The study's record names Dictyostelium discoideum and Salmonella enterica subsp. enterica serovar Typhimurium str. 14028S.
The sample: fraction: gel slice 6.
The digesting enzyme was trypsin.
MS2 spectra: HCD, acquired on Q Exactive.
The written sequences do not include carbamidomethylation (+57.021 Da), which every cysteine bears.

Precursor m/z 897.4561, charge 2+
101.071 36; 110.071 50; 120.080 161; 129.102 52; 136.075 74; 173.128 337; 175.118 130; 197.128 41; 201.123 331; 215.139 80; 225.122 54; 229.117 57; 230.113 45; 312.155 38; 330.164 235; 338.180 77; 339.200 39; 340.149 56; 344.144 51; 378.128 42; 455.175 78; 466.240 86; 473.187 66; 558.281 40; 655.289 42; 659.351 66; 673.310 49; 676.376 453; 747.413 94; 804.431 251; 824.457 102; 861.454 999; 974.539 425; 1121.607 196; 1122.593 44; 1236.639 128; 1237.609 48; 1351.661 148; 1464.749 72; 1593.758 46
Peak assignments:
immonium Q 101.071
immonium F 120.080
immonium Y 136.075
a(2) 173.128
y(1) 175.118
b(2) 201.123
internal VE 229.117
b(3)-18 312.155
b(3) 330.164
y(2) 338.180
internal PIQ 339.200
internal LDD 344.144
internal DDF 378.128
y(3) 466.240
internal ELDD 473.187
b(5) 558.281
b(6)-18 655.289
y(5)-17 659.351
y(5) 676.376
y(6) 747.413
y(7) 804.431
y(8) 861.454
y(9) 974.539
y(10) 1121.607
y(11) 1236.639
y(12) 1351.661
y(13) 1464.749
Peptide matches: {"TVELDDFLGGAPIQYR": "99%"}
Modifications: none | Precursor mass error: -1.1 ppm | Bond coverage: 13 of 15 | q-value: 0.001 | Species: Dictyostelium discoideum | Observed mass: 1792.898 Da | Order taken from the database: T1-V2, P12-I13